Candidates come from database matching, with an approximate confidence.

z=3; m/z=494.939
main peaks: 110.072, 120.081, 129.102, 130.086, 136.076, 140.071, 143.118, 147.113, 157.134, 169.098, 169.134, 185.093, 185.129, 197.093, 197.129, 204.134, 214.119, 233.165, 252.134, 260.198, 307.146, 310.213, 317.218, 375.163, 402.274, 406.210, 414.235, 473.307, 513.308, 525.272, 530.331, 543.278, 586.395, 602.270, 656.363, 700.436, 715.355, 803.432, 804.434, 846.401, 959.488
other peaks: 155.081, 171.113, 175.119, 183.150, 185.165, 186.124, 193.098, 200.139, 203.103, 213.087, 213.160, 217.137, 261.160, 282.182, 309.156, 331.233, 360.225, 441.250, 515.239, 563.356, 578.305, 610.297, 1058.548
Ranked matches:
  ETPPGPGFGLQAALK, 90%
Modifications: none | Elemental formula: C68H107N17O20 | Intensity explained: 22% | Bond coverage: 6 of 14 | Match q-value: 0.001 | Species: Caenorhabditis elegans | Observed mass: 1481.795 Da | Residues the ladder does not order: E1-F8, G9-L10
Peak labels: immonium F at 120.081 | y_1-H2O at 129.102 | y_1-NH3 at 130.086 | y_1 at 147.113 | a_2 at 203.103 | b_2-H2O at 213.087 | y_2 at 260.198 | y_3 at 331.233 | y_4 at 402.274 | y_5-NH3 at 513.308 | y_5 at 530.331 | y_7 at 700.436
Likely interfering peptide: VNIPVLMISHAC[Carbamidomethyl]K/3 at m/z 494.60, with b_2 at 214.119 | y_2 at 307.146 | y_4 at 515.239 | y_5 at 602.270 | y_6 at 715.355 | y_7 at 846.401 | y_8 at 959.488 | y_9 at 1058.548

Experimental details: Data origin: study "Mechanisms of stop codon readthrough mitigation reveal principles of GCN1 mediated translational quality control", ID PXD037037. Species listed for the study: Caenorhabditis elegans and Homo sapiens. The digestion used trypsin. The instrument was Q Exactive HF, and the fragmentation method was HCD.